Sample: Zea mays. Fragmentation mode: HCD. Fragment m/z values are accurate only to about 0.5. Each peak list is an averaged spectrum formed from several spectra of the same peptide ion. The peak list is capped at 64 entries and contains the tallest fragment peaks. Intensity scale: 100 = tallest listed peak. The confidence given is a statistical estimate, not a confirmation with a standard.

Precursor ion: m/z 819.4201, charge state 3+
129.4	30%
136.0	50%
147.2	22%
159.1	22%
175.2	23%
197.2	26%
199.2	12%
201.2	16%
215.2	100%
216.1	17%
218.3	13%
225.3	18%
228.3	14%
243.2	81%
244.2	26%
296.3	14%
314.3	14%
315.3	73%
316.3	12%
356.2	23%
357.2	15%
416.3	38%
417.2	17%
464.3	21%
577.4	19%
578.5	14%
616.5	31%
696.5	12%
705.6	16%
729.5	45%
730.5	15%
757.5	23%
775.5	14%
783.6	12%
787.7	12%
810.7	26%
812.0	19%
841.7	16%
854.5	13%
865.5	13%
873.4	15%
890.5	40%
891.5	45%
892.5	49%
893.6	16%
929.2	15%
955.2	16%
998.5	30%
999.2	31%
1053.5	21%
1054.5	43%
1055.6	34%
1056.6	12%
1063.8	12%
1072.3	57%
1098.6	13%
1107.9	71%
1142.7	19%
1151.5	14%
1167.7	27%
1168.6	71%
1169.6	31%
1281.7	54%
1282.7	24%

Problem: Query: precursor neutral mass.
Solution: Evaluating 3 × (m/z − 1.00728) gives 2455.238 Da.

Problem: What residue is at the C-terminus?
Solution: K (lysine).

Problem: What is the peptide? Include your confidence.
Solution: ELAFSARPGGEQASYYLTVTPAK
Confidence: near certain

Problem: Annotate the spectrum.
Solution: y1 = 147.2, y2 = 218.3, y3 = 315.3, y4 = 416.3, y6 = 616.5, y7 = 729.5, y8 = 892.5, y10 = 1142.7, y16²⁺ = 841.7, y18²⁺ = 955.2, y19²⁺ = 998.5, y20²⁺ = 1072.3, y21²⁺ = 1107.9, b2 = 243.2, b3 = 314.3, b7 = 775.5, y2-NH3 = 201.2, b2-H2O = 225.3, b3-H2O = 296.3, b7-H2O = 757.5, b8-H2O = 854.5, a2 = 215.2, y21-H2O²⁺ or b11-NH3 = 1098.6, immonium Y = 136.0, y7 isotope = 730.5, y8 isotope = 893.6